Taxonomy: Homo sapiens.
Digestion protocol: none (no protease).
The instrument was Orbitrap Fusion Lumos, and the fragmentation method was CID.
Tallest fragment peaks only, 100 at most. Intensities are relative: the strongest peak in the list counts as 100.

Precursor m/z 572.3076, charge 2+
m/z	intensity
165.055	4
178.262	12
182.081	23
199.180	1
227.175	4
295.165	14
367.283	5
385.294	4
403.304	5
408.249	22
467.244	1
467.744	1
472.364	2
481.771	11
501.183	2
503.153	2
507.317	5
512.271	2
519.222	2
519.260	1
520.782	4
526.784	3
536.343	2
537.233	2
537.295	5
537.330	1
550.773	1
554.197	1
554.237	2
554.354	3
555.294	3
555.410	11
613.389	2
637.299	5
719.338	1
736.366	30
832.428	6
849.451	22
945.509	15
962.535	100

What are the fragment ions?
182.08 [y1], 295.17 [y2], 408.25 [y3], 507.32 [y4], 637.30 [b5], 736.37 [b6], 849.45 [b7], 962.54 [b8], 719.34 [b6-NH3], 832.43 [b7-NH3], 945.51 [b8-NH3], 199.18 [int LL-CO], 227.18 [int LL]

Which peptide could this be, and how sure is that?
  FLFNDVLLY [99%]

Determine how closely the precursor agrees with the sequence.
The expected m/z is 572.3079, making the error -0.5 ppm.

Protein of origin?
FERM, ARHGEF and pleckstrin domain-containing protein 1 (FARP1, Q9Y4F1), residues 780 to 788.

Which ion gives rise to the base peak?
The peak at m/z 962.535 belongs to b8, i.e. the first 8 residues (FLFNDVLL), charge 1+.

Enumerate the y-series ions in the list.
y1, y2, y3 and y4.